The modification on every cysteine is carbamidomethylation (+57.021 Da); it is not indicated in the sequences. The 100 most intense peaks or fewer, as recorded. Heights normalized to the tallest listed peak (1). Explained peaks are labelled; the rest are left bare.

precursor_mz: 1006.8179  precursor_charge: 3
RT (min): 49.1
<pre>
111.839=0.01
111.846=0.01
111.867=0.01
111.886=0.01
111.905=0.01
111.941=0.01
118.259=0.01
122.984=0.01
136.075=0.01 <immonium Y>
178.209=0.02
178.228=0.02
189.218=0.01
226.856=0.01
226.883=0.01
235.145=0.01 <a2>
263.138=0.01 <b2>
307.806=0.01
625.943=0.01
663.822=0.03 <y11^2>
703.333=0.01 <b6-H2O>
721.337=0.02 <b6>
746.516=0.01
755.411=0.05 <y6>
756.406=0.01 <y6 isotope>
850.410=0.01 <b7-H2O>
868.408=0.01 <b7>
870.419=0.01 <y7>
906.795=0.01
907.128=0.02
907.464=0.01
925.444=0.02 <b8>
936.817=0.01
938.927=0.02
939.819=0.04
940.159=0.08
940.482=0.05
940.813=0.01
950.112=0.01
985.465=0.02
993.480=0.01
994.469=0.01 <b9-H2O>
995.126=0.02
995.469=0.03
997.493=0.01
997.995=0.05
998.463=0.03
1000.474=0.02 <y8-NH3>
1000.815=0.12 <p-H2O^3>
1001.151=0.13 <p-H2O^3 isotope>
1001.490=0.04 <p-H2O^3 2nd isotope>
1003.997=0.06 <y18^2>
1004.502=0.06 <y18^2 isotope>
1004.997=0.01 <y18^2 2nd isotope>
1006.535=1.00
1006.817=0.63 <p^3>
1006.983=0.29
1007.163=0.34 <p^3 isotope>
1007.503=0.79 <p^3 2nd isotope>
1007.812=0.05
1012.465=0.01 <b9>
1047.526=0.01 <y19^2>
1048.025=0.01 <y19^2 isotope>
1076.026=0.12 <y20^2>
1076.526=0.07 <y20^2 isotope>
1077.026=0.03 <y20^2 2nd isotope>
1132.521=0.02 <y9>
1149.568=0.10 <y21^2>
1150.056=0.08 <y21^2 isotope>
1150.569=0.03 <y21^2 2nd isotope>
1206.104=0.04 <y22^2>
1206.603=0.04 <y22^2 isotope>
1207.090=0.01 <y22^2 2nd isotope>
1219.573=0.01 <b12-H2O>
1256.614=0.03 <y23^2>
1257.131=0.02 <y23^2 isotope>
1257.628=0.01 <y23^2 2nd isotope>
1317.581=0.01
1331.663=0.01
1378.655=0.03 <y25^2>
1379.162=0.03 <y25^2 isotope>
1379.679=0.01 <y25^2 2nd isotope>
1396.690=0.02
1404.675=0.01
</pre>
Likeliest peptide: YVDETLFGSPAGTRPTPPDFDPPWVEK [90%]
Modified residues: none
Chemical formula: C140H200N32O43
Monoisotopic mass: 3017.4447 Da
Precursor mass error: -4.2 ppm
Cleavages seen: 11 of 26
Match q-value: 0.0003
Order not shown by the fragments: Y1-V2, D3-E4, P10-T16, D19-F20, P22-K27

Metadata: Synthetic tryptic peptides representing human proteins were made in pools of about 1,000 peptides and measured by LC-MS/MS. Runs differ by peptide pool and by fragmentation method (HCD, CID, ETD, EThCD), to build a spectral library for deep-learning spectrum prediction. The sample: run type: standard; material: synthetic tryptic peptide pool. The instrument in this experiment was Orbitrap Fusion ETD; ions were fragmented by HCD. No biological sample was used; the peptides were synthesised.